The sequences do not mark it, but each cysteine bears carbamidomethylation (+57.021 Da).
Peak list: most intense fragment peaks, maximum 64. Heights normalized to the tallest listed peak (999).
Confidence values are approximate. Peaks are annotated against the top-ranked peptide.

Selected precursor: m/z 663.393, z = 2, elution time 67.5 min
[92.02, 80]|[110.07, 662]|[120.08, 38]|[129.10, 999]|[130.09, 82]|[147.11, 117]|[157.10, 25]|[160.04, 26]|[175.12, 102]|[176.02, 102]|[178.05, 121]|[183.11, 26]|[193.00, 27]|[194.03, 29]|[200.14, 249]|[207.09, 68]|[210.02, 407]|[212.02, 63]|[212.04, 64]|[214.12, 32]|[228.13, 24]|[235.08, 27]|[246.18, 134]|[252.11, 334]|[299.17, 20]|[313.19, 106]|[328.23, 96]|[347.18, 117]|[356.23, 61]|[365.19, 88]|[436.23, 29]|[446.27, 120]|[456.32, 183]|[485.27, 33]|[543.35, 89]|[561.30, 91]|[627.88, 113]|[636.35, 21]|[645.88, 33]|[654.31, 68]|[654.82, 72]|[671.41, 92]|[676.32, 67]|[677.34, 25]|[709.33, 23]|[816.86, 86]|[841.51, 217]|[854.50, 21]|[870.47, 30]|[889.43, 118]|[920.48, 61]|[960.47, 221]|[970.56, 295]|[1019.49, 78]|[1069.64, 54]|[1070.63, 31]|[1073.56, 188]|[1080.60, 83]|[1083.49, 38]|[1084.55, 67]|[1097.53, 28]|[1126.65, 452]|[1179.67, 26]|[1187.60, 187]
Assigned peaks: {"y1-H2O": 129.10, "y1-NH3": 130.09, "y1": 147.11, "b2-NH3": 183.11, "b2": 200.14, "y2": 246.18, "internal-GLQ": 299.17, "a4": 328.23, "b4": 356.23, "y4": 456.32, "b5": 485.27, "y5": 543.35, "y12^2": 627.88, "y6": 671.41, "y8": 841.51, "b9": 870.47, "y9": 970.56, "y10": 1069.64, "b11": 1080.60, "y11": 1126.65, "b12": 1179.67}
Matches:
  AKGVEGLQSPIVK, probability 0.99
Molecular formula: C59H104N16O18
Species: Pseudomonas aeruginosa
Neutral mass: 1324.771 Da
Residues the ladder does not order: G6-L7, P10-I11

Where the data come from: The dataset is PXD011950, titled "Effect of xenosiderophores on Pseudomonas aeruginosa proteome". Organism: Pseudomonas aeruginosa PAO1. Experimental condition: strain: PAO1; material: cell lysate; medium: iron-starvation medium. Protease used: trypsin. The instrument was Q Exactive.